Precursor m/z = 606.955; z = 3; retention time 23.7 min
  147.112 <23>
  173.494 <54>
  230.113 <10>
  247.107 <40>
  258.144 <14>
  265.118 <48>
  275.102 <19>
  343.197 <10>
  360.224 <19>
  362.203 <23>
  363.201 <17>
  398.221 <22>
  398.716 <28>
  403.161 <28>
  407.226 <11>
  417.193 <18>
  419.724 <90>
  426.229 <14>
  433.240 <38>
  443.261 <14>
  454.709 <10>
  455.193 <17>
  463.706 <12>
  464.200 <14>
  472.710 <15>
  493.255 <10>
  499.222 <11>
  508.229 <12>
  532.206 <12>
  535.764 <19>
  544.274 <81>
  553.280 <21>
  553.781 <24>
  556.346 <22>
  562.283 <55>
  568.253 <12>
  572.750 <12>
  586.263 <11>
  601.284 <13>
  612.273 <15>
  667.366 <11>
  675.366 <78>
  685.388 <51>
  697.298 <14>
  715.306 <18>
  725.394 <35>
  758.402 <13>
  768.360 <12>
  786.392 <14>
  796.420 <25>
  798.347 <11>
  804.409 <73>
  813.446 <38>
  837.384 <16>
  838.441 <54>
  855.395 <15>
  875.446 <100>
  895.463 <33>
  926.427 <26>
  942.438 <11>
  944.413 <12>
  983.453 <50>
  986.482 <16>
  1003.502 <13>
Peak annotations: 147.112 = y1, 362.203 = y3, 433.240 = y4, 562.283 = y5, 675.366 = y6, 804.409 = y7, 875.446 = y8, 1003.502 = y9, 586.263 = b4, 715.306 = b5, 944.413 = b7, 472.710 = b7^2, 508.229 = b8^2, 572.750 = b9^2, 258.144 = y2-NH3, 544.274 = y5-H2O, 786.392 = y7-H2O, 986.482 = y9-NH3, 493.255 = y9-H2O^2, 568.253 = b4-H2O, 697.298 = b5-H2O, 798.347 = b6-H2O, 463.706 = b7-H2O^2, 464.200 = b7-NH3^2, 499.222 = b8-H2O^2, 601.284 = precursor-NH3^3, 230.113 = internal TQ
Shortlist:
1) (fo)-HKYEETQAELEASQK - 65%
2) HK(fo)YEETQAELEASQK - 15%
3) another sequence or form - 20%
Localization is not certain.
Measured neutral mass: 1817.843 Da

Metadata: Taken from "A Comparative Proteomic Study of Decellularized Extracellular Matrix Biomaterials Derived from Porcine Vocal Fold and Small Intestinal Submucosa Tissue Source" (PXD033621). The sample is from Sus scrofa. The peptides result from digestion with trypsin. MS/MS acquired on Orbitrap Fusion.